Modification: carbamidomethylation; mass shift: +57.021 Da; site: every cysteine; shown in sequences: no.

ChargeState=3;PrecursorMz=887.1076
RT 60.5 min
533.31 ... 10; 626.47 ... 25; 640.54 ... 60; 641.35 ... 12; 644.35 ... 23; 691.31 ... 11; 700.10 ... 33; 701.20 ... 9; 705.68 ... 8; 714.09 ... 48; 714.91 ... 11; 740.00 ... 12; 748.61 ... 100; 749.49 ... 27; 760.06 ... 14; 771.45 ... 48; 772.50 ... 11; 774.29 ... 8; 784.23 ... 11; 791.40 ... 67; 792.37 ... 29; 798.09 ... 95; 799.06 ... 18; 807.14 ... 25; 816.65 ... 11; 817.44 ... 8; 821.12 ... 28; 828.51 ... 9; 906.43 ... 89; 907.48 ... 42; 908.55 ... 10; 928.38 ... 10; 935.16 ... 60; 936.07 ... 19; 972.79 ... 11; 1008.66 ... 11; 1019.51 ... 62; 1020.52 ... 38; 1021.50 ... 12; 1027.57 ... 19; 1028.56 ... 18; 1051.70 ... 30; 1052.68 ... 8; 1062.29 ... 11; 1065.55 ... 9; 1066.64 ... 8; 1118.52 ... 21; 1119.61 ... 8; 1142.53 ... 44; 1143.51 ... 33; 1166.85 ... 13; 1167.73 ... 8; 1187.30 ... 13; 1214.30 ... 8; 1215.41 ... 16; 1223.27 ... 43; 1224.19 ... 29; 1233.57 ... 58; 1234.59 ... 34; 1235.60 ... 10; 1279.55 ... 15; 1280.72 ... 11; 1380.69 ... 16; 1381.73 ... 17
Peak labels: y5 = 644.35; y6 +F = 791.40; y7 +D = 906.43; y8 +I = 1019.51; y9 +V = 1118.52; y10 +S[+27.9949] = 1233.57; y11 +F = 1380.69; y11²⁺ = 691.31; y17²⁺ = 1051.70; y18³⁺ +D = 740.00; y19²⁺ +D = 1166.85; y20²⁺ +L = 1223.27; b9 = 1027.57; b10 +D = 1142.53; b11²⁺ +H = 640.54; b12²⁺ +F = 714.09; b13²⁺ +S[+27.9949] = 771.45; b14²⁺ +V = 821.12; b16²⁺ +ID = 935.16; b17²⁺ +F = 1008.66; b18²⁺ +N = 1065.55; y6-NH3 = 774.29; b11 or y21²⁺ = 1279.55; y6 M+1 = 792.37; y7 M+1 = 907.48; y8 M+1 = 1020.52; y9 M+1 = 1119.61; b10 M+1 = 1143.51; y10 M+1 = 1234.59; y11 M+1 = 1381.73
First choice: TILDDLRAEDHFS[+27.9949]VIDFNQNIR
Match confidence: 90%
Calculated mass: 2658.3038 Da
Precursor error: -1.1 ppm
Share of listed intensity explained: 61%
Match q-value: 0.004
Protein: Inter-alpha-trypsin inhibitor heavy chain H2 (ITIH2, P19823)
Location: 335-356
Organism: Homo sapiens
Precursor neutral mass: 2658.301 Da
Residues the ladder does not order: T1-I2, L6-E9, Q19-R22

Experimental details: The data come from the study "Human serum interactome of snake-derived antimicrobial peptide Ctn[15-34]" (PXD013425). Species: Homo sapiens. Proteins were proteolysed with trypsin. Mass spectrometer: LTQ Orbitrap Velos. Fragmentation method: CID. Fragments were measured at unit resolution, so match them within 0.5 m/z.